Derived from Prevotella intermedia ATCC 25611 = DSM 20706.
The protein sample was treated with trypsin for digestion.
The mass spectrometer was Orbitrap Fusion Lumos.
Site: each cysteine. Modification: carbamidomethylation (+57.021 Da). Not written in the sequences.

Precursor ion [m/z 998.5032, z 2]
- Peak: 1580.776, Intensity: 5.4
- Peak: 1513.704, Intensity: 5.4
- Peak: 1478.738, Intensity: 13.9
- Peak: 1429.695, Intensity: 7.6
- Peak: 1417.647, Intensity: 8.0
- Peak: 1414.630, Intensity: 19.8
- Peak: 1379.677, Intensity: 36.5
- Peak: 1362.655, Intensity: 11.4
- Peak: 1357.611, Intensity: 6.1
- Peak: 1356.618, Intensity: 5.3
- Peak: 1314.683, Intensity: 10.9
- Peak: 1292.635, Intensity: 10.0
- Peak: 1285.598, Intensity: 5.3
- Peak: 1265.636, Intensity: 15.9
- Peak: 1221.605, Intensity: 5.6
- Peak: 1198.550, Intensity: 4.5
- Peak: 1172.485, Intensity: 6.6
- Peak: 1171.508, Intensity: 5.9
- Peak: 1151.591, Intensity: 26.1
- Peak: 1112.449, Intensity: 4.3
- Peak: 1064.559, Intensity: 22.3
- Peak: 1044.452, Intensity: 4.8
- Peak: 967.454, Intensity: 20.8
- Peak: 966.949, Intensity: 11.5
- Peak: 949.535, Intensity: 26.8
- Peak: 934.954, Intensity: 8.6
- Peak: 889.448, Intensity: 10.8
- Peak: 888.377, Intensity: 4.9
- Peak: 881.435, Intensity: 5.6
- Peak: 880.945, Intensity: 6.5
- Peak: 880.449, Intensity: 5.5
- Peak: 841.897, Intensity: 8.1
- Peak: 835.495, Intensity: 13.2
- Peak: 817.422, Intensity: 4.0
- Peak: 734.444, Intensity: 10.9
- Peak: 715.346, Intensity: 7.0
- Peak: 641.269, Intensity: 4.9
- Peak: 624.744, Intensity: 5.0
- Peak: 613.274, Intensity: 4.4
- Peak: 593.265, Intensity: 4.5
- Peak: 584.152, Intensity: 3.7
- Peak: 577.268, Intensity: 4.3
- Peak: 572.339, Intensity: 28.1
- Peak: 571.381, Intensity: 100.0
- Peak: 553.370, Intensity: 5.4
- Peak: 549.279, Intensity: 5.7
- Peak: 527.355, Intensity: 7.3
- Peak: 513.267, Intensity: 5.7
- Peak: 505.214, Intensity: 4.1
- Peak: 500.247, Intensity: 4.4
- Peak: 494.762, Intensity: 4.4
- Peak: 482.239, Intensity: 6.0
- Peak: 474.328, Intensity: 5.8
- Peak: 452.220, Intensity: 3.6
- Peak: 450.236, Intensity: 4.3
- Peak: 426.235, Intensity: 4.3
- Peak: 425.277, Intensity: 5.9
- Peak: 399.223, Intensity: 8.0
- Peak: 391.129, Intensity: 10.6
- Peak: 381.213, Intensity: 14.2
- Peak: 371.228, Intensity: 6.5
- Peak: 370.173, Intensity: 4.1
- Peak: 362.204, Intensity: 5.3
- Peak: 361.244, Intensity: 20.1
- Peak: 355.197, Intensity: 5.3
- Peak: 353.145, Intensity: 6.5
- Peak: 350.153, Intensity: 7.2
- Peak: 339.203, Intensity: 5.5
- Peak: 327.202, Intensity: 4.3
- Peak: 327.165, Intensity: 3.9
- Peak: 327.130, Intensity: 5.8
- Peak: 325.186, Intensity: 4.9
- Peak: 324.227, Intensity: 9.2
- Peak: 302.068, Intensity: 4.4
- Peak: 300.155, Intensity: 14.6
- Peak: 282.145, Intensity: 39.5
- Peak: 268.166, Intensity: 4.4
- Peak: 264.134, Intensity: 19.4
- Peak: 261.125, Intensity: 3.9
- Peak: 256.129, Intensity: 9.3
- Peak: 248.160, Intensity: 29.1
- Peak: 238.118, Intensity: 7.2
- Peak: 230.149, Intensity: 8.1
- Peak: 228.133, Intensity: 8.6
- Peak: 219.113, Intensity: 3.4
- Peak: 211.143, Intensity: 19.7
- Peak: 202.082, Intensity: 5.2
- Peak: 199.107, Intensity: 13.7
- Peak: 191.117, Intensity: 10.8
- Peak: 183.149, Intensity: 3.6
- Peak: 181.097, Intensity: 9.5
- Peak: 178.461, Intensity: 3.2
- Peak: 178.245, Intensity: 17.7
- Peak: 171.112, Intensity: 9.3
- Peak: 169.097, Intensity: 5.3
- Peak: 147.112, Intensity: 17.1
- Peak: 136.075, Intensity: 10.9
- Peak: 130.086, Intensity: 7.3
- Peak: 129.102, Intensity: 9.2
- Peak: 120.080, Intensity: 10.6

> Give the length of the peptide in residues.
Residues: 18.

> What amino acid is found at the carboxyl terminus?
The residue is lysine (K).

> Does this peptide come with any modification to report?
Yes, it bears deamidation on N10.

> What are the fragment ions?
imm F (120.080), y1-H2O+ (129.102), y1-NH3+ (130.086), imm Y (136.075), y1+ (147.112), internal AP (169.097), internal PT-CO (171.112), internal PT-H2O (181.097), internal PL-CO (183.149), a2+ (191.117), internal PT (199.107), internal NS (202.082), internal PL (211.143), b2+ (219.113), y2-H2O+ (230.149), y2+ (248.160), internal YP (261.125), internal PTT-H2O (282.145), internal PTT (300.155), internal PLI (324.227), y3+ (361.244), internal PTTV (399.223), internal PLIT (425.277), y4+ (474.328), b5-H2O+ (500.247), internal PTTVN (513.267), y5-H2O+ (553.370), y5+ (571.381), y6+ (734.444), y7+ (835.495), y16-H2O++ (880.449), y16-NH3++ (880.945), y16++ (889.448), y8+ (949.535), y9+ (1064.559), y10+ (1151.591), y11+ (1265.636), y12-NH3+ (1362.655), y12+ (1379.677), y13+ (1478.738)

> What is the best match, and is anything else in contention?
FAPTTVNNSN(deam)NTYPLITK
P(correct): 95%

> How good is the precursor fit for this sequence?
By calculation the m/z is 998.5047, which means an error of -1.5 ppm.

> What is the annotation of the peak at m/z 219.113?
That peak, m/z 219.113, is b2+: the first 2 residues (FA), charge 1+.

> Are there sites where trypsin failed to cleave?
None.